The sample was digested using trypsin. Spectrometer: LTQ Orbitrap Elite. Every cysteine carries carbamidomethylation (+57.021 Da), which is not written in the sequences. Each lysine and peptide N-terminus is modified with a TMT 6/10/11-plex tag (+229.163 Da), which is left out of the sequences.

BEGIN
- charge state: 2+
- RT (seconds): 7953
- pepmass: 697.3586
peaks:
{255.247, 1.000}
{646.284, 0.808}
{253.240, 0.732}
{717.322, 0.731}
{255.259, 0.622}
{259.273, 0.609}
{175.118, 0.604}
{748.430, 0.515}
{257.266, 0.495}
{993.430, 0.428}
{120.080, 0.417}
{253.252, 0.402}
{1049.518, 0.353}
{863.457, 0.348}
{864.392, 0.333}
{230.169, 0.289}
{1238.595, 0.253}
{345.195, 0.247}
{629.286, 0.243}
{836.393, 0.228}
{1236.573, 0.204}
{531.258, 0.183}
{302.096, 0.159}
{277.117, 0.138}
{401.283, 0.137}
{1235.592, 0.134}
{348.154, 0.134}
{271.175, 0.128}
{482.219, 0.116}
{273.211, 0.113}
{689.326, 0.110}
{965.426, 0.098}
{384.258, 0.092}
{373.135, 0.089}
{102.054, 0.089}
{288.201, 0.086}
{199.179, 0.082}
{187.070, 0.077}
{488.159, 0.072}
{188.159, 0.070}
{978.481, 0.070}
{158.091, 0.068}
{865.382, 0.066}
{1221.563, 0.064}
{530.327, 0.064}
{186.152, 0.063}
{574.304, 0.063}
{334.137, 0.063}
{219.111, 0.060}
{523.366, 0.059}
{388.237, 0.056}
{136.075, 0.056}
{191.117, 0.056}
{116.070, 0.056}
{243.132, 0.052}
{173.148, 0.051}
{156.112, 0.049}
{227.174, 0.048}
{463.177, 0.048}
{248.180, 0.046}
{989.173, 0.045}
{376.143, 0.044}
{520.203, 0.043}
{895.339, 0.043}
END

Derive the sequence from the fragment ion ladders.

The precursor m/z of 697.3586 at charge 2+ translates to a neutral mass of 1392.703 Da.

y ladder, read from the C-terminal end, beginning with water plus a proton (19.018):
y1 175.118: +156.100 = R
y2 288.201: +113.083 = L/I
y3 401.283: +113.082 = L/I
y4 530.327: +129.044 = E
y6 748.430: +218.103 = possibly A + F (order not shown)
y7 863.457: +115.027 = D
y8 978.481: +115.024 = D
y9 1049.518: +71.037 = A
Mass difference, last y ion to MH+: 344.19 = D with the terminal +229.16

From a start of one proton (1.007), the b ions read from the N-terminal end:
b1 345.195: +344.188 = D with the terminal +229.16
b ion 531.258: +186.063 = possibly W, or A + D, or E + G (order not shown)
b ion 646.284: +115.026 = D
b ion 717.322: +71.038 = A
b ion 864.392: +147.070 = F
b ion 993.430: +129.038 = E
Subtract the last b ion from the whole peptide (MH+, less water): 382.27 = a gap of unknown composition

The matching sequence is DADDAFELIR, which has a calculated mass of 1392.709 Da. These steps cannot tell L from I.

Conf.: very strong, 99%
Fragment matches: immonium E at 102.05, immonium F at 120.08, y1-NH3 at 158.09, y1 at 175.12, int. AD at 187.07, int. AF-CO at 191.12, int. LI-CO at 199.18, int. AF at 219.11, int. LI at 227.17, whole tag at 230.17, int. EL at 243.13, y2-NH3 at 271.18, int. FE at 277.12, y2 at 288.20, int. ADD at 302.10, int. DAF at 334.14, b1 at 345.20, int. AFE at 348.15, int. ADDA at 373.14, y3-NH3 at 384.26, a2 at 388.24, y3 at 401.28, int. DAFE at 463.18, y4 at 530.33, b3 at 531.26, b4 at 646.28, a5 at 689.33, b5 at 717.32, y6 at 748.43, a6 at 836.39, y7 at 863.46, b6 at 864.39, y8 at 978.48, b7 at 993.43, y9 at 1049.52